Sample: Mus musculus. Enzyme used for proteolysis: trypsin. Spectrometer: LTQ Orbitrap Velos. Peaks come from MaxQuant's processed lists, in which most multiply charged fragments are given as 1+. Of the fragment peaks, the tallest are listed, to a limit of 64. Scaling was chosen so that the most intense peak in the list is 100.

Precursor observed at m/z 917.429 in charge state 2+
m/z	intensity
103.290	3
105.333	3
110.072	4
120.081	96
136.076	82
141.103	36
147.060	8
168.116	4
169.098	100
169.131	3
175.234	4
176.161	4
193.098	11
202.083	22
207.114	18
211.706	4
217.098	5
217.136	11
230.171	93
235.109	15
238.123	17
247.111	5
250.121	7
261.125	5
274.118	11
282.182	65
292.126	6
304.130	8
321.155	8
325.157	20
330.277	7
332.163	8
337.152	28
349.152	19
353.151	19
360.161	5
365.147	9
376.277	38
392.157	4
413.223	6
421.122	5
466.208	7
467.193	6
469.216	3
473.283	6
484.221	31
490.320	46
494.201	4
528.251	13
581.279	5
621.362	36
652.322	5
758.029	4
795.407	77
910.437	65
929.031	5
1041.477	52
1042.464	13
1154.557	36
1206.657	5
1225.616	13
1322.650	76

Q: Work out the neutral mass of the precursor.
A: Take the m/z, subtract 1.00728, multiply what remains by 2, and you get 1832.843 Da.

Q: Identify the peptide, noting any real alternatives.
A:
#1 FSGGYPALMDC(+71.04)MNK(+229.16)	0.99

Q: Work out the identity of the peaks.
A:
* 376.277 = y1
* 490.320 = y2
* 621.362 = y3
* 795.407 = y4
* 910.437 = y5
* 1041.477 = y6
* 1154.557 = y7
* 1322.650 = y9
* 235.109 = b2
* 349.152 = b4
* 217.098 = b2-H2O
* 274.118 = b3-H2O
* 494.201 = b5-H2O
* 207.114 = a2
* 321.155 = a4
* 141.103 = int PA-CO
* 169.098 = int PA
* 202.083 = int SGG
* 261.125 = int YP
* 282.182 = int PAL
* 332.163 = int YPA
* 360.161 = int LMD
* 365.147 = int SGGY
* 413.223 = int PALM
* 421.122 = int MDC(+71.04)
* 528.251 = int PALMD
* 120.081 = imm. F
* 136.076 = imm. Y
* 230.171 = whole tag

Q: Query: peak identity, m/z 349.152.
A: At m/z 349.152 the ion is b4, which denotes the first 4 residues (FSGG), charge 1+.

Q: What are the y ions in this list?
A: y1, y2, y3, y4, y5, y6, y7 and y9.

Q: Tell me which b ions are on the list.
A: b2 and b4.

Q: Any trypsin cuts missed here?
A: No missed sites.